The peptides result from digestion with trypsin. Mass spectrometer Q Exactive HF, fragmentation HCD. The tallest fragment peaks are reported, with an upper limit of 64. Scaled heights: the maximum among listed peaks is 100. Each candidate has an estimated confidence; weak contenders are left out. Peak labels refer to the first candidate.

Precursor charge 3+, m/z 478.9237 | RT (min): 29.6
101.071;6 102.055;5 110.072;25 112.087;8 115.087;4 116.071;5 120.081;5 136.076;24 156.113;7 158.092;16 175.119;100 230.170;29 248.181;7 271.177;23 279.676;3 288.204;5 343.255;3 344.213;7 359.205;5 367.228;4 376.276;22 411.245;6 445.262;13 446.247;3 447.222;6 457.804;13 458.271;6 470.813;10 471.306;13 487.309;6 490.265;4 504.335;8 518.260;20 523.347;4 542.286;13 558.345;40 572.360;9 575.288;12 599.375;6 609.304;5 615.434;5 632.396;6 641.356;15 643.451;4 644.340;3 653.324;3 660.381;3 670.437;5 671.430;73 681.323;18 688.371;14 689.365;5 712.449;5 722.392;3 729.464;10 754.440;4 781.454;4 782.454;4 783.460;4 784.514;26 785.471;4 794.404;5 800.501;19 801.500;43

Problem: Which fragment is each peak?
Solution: y_1 +R = 175.119 | y_3 +VH = 411.245 | y_4 +M = 542.286 | y_5 +V = 641.356 | y_6 +I = 754.440 | b_2 +[TMT6plex]-GC[Carbamidomethyl] = 447.222 | b_3 +A = 518.260 | b_4 +Y = 681.323 | b_5 +I = 794.404 | y_1-17 = 158.092 | a_3 = 490.265 | a_4 = 653.324 | imm H = 110.072 | imm R-17 = 112.087 | imm Y = 136.076 | whole tag = 230.170

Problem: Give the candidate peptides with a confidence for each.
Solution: [TMT6plex]-GC[Carbamidomethyl]AYIVMVHR
Est. probability: 0.99

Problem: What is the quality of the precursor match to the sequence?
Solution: From the calculated m/z, 478.9231, an error of +1.3 ppm follows.

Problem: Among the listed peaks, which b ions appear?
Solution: b2, b3, b4 and b5.

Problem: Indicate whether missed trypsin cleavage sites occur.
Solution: The peptide contains none.

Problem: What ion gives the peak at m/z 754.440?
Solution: Identity of m/z 754.440: y_6 - the last 6 residues (IVMVHR), charge 1+.